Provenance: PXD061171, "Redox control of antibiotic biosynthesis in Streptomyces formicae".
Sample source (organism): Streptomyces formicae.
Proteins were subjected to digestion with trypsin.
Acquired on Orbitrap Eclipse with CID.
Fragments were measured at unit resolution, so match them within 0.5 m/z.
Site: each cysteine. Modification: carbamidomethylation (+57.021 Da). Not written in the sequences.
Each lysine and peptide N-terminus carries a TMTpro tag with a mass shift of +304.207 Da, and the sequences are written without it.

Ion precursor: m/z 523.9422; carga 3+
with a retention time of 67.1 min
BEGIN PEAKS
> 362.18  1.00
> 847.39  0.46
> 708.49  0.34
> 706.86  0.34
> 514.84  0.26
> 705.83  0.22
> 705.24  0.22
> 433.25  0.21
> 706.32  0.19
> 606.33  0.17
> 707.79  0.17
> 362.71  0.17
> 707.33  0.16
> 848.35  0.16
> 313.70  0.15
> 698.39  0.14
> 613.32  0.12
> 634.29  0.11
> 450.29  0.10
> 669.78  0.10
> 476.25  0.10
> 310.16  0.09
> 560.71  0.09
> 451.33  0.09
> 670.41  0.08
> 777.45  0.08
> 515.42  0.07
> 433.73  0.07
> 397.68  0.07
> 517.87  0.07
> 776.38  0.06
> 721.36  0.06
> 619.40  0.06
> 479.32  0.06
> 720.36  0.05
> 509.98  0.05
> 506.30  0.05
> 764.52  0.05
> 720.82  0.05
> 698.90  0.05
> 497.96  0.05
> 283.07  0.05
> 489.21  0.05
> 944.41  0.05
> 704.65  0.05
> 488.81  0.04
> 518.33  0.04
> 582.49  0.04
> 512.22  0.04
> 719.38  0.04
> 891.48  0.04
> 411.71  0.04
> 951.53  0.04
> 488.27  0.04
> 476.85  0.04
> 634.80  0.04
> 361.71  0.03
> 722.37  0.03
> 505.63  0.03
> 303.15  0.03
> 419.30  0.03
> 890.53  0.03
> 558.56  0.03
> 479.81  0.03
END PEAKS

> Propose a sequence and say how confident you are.
RFDAYYFAGR (0.99)

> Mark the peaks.
303.15 (y3) | 362.18 (b3^2+) | 433.25 (a1 or y4-NH3) | 450.29 (y4) | 479.32 (b5^2+) | 560.71 (b6^2+) | 613.32 (y5) | 634.29 (b7^2+) | 669.78 (b8^2+) | 698.39 (b9^2+) | 777.45 (b4-NH3) | 847.39 (y7) | 848.35 (y7 M+1)

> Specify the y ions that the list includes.
y3, y4, y5 and y7.

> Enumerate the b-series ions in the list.
b3, b5, b6, b7, b8 and b9.

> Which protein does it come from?
Maltodextrin glucosidase (KY5_1495c, A0A291Q4T6), residues 234 to 243.